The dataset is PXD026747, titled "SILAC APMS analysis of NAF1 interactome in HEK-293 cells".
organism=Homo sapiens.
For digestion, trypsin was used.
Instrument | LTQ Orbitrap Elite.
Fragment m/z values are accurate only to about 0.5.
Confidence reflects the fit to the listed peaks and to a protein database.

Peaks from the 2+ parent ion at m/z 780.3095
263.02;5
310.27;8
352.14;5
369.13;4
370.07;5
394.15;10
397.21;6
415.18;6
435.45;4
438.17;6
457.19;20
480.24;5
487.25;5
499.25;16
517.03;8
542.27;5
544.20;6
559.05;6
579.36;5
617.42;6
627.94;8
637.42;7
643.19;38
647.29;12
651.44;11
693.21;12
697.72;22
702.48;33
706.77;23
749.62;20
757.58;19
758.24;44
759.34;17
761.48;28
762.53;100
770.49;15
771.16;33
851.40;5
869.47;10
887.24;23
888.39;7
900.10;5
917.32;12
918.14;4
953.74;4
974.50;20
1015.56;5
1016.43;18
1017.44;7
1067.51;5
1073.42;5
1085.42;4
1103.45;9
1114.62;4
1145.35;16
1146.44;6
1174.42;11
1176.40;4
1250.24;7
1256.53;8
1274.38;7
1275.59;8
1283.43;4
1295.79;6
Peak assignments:
  310.27 y2
  457.19 y3
  643.19 y5
  758.24 y6
  887.24 y7
  1016.43 y8
  1145.35 y9
  1274.38 y10
  702.48 y11^2+
  415.18 b4
  544.20 b5
  917.32 b8
  974.50 b9
  1103.45 b10
  1250.24 b11
  706.77 b12^2+
  1256.53 y10-H2O
  693.21 y11-H2O^2+
  397.21 b4-H2O
  1085.42 b10-H2O
  771.16 prec-H2O^2+
  759.34 y6 13C
  888.39 y7 13C
  918.14 b8 13C
  1017.44 y8 13C
  1146.44 y9 13C
Putative peptide: GVEEEEEDGEM[+15.9949]R[+6.0201]E, probability 0.99
Monoisotopic mass: 1558.6036 Da
From protein: Small nuclear ribonucleoprotein F (SNRPF, P62306)
Location: 74-86
Order not shown by the fragments: G1-V2